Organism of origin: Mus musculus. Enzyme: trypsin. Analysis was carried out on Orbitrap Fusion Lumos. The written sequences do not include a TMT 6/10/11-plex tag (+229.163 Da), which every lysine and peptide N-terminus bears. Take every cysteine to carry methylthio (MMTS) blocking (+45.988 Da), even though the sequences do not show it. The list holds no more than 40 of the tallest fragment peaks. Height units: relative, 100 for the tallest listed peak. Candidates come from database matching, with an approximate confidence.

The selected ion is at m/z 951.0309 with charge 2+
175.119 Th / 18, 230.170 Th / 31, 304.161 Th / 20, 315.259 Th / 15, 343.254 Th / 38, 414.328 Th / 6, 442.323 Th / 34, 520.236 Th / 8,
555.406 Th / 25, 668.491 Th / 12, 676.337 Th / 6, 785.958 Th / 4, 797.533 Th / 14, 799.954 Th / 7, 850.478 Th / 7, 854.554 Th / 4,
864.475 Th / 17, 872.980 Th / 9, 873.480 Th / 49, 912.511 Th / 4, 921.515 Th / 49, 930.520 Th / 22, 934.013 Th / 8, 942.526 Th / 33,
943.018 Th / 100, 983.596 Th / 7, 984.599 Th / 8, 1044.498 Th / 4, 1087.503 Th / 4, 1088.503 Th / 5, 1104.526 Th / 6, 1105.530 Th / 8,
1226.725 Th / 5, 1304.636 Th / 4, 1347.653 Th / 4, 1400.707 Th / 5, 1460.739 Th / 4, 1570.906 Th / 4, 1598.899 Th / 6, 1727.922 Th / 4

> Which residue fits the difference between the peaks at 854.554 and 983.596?
Observed 129.042, residue mass 129.043, matched to glutamate (E).

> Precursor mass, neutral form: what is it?
Neutral mass = 2 × (m/z − 1.00728) = 1900.047 Da.

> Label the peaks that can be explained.
175.119: y1, 304.161: y2, 520.236: y4, 676.337: y5, 1104.526: y9, 343.254: b1, 442.323: b2, 555.406: b3, 668.491: b4, 797.533: b5, 854.554: b6, 983.596: b7, 1087.503: y9-17, 315.259: a1, 414.328: a2, 942.526: precursor-17^2, 230.170: intact tag, 984.599: b7 13C, 1088.503: y9-17 13C, 1105.530: y9 13C

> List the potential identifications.
LVILEGELERSEER, 99%

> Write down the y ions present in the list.
y1, y2, y4, y5 and y9.

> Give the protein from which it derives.
Tropomyosin beta chain (Tpm2, P58774), residues 169 to 182.